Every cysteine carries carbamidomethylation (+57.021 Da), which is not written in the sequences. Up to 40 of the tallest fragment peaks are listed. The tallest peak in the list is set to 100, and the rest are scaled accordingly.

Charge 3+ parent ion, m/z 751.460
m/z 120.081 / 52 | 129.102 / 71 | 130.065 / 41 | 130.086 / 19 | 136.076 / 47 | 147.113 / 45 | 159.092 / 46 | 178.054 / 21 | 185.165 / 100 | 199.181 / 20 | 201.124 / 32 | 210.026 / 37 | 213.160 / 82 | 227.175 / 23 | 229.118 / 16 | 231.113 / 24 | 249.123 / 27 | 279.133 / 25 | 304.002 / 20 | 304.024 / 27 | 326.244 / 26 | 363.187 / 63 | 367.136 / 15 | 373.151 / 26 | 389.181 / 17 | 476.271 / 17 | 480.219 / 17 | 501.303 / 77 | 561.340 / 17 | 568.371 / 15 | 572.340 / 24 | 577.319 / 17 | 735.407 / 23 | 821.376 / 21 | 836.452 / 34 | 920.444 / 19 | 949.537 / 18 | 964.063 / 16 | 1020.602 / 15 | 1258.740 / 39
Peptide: LVILEIGQKPVILTYAPGTVK
Posterior probability: 0.99
PTMs: none | Molecular formula: C107H182N24O28 | Share of listed intensity explained: 58% | Backbone bonds with an ion: 10 of 20 | Protein match: Immunoglobulin superfamily member 10 (IGSF10, Q6WRI0) | Protein's organism: Homo sapiens
Identified fragments: 129.102 y1-H2O, 130.086 y1-NH3, 136.076 imm Y, 147.113 y1, 185.165 a2, 199.181 internal IL-CO, 201.124 internal TV, 213.160 b2, 227.175 internal IL, 326.244 b3, 389.181 internal YAPG, 501.303 y5, 568.371 b5, 572.340 y6, 735.407 y7, 836.452 y8, 949.537 y9, 964.063 y18²⁺, 1020.602 y19²⁺, 1258.740 y12

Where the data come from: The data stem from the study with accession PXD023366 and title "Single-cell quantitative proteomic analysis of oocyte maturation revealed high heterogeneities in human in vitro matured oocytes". The origin of the sample is Homo sapiens. Digestion of the proteins employed trypsin. MS instrument: Q Exactive HF | fragmentation: HCD.